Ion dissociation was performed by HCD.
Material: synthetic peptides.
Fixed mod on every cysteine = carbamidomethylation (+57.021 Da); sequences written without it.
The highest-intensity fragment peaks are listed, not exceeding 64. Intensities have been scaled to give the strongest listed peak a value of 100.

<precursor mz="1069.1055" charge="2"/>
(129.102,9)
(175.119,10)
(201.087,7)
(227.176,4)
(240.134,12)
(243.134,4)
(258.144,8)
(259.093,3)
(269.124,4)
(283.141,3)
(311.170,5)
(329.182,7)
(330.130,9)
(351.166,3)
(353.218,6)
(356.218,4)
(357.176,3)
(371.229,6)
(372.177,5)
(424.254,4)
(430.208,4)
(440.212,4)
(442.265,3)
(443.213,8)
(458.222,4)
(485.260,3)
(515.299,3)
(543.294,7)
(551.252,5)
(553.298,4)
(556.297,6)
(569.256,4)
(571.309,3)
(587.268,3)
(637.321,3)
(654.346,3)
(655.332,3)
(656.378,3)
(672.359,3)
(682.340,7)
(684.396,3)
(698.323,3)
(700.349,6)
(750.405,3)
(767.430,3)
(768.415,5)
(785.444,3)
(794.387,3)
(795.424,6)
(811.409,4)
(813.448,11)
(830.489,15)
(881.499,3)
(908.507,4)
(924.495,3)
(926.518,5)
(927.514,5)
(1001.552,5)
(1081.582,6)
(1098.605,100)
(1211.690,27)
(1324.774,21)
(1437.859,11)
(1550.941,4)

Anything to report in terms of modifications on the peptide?
None.

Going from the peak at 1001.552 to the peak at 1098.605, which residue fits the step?
Delta = 97.053; match: proline (P) (residue mass 97.053).

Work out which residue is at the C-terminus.
The residue is arginine (R).

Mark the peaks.
175.12 → y1
830.49 → y8
1001.55 → y10
1098.61 → y11
1211.69 → y12
1324.77 → y13
1437.86 → y14
1550.94 → y15
258.14 → b2
329.18 → b3
458.22 → b4
587.27 → b5
700.35 → b6
926.52 → b8
795.42 → b16++
1081.58 → y11-NH3
240.13 → b2-H2O
311.17 → b3-H2O
440.21 → b4-H2O
569.26 → b5-H2O
682.34 → b6-H2O
908.51 → b8-H2O
672.36 → a6
201.09 → int(AE)
227.18 → int(LL)
243.13 → int(EL)
259.09 → int(EE)
269.12 → int(PGN)
283.14 → int(PGGA)
330.13 → int(AEE)
356.22 → int(ELL)
372.18 → int(EEL)
430.21 → int(PGGAF)
443.21 → int(AEEL)
485.26 → int(EELL)
543.29 → int(PGGAFL)
927.51 → b8 iso1

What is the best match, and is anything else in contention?
EKAEELLLLPGNPGGAFLIR (prob. 99%)

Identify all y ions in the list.
y1, y8, y10, y11, y12, y13, y14 and y15.

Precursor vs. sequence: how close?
+1.0 ppm, based on a calculated m/z of 1069.1044.

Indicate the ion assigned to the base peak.
The ion observed at m/z 1098.605 is y11. It represents the last 11 residues (PGNPGGAFLIR), charge 1+.

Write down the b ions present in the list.
b2, b3, b4, b5, b6, b8 and b16.